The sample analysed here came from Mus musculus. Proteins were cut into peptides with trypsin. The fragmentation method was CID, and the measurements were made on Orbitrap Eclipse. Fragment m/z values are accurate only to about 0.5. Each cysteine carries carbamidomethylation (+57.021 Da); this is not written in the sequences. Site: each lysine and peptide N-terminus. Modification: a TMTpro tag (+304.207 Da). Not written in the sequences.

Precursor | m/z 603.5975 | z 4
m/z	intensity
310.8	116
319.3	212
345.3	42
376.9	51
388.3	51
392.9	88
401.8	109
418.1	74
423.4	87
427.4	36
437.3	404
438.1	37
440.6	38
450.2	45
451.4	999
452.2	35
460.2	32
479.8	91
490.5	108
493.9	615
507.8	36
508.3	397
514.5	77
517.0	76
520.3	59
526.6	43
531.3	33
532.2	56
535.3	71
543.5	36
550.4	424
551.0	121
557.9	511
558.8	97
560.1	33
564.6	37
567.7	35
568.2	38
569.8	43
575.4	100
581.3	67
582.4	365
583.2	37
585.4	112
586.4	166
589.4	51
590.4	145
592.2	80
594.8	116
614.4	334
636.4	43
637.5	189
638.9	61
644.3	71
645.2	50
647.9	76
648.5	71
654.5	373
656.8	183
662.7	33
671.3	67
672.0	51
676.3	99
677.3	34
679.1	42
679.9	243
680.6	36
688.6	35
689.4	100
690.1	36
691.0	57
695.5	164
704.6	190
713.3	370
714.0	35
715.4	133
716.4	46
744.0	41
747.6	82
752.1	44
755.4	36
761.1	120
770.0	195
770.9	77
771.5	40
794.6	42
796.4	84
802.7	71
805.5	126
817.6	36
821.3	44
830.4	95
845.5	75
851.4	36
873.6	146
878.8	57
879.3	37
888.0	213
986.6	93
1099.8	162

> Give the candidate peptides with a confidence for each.
ILGTLALIDQSETDWK
Conf.: near certain, 99%
Lower-ranked matches: nothing close

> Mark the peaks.
319.3 -> y2^2+, 437.3 -> b6^2+, 451.4 -> y1, 452.2 -> y1 13C, 493.9 -> b7^2+, 531.3 -> b2, 550.4 -> b8^2+, 637.5 -> y2, 656.8 -> y8^2+, 689.4 -> b4, 704.6 -> y9-18^2+, 713.3 -> y9^2+, 715.4 -> b11^2+, 761.1 -> y10-18^2+, 770.0 -> y10^2+, 802.7 -> b5, 805.5 -> y11^2+, 830.4 -> b13^2+, 873.6 -> b6, 888.0 -> b14^2+, 986.6 -> b7, 1099.8 -> b8

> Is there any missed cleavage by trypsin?
None were missed.

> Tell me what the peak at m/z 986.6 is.
Ion: b7. m/z: 986.6. Corresponds to the first 7 residues (ILGTLAL), charge 1+.

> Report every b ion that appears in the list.
b2, b4, b5, b6, b7, b8, b11, b13 and b14.

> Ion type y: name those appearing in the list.
y1, y2, y8, y9, y10 and y11.